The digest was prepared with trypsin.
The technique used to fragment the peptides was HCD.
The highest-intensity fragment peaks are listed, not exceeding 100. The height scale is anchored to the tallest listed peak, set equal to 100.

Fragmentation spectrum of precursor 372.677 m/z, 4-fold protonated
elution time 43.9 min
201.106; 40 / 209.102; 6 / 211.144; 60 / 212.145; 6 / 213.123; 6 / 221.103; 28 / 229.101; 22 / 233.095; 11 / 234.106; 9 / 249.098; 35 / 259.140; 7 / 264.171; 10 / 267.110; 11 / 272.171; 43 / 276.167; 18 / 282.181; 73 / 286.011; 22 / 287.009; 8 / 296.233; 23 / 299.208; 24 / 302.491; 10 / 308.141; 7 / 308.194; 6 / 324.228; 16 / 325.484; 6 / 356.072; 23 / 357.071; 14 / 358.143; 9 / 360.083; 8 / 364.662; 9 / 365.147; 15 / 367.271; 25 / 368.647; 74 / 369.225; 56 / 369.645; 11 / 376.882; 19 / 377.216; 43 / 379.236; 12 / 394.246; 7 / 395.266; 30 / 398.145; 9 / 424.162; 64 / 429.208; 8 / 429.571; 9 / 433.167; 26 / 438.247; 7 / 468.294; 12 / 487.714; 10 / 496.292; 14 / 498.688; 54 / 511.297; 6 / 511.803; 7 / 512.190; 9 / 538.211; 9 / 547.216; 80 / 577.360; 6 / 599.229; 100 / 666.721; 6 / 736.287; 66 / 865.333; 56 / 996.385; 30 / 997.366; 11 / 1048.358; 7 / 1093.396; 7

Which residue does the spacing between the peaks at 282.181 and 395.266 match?
Peak-to-peak difference 113.085; matches leucine or isoleucine (L/I), residue mass 113.084.

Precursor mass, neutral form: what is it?
With 1.00728 as the proton mass, (m/z − 1.00728) × 4 = 1486.679 Da.

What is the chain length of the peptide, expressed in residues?
It has 12 residues.

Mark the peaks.
201.106: internal-PM-28, 211.144: internal-PL, 229.101: internal-PM, 249.098: internal-EH-18, 259.140: y2-17, 264.171: b3-18, 267.110: internal-EH, 276.167: y2, 282.181: b3, 324.228: internal-PLI, 358.143: internal-PME, 365.147: y8(3+), 367.271: a4, 368.647: y5(2+), 377.216: y3, 395.266: b4, 424.162: y6-18(2+), 433.167: y6(2+), 498.688: y7(2+), 538.211: y8-18(2+), 547.216: y8(2+), 599.229: y4, 736.287: y5, 865.333: y6

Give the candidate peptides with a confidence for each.
APLIPMEHC(+119.00)TTR
How sure: strong, 90%

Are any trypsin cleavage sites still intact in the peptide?
None.

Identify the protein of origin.
SPARC (SPARC, P09486), residues 257 to 268.

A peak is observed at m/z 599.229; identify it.
Assignment for m/z 599.229: y4, i.e. the last 4 residues (CTTR), charge 1+.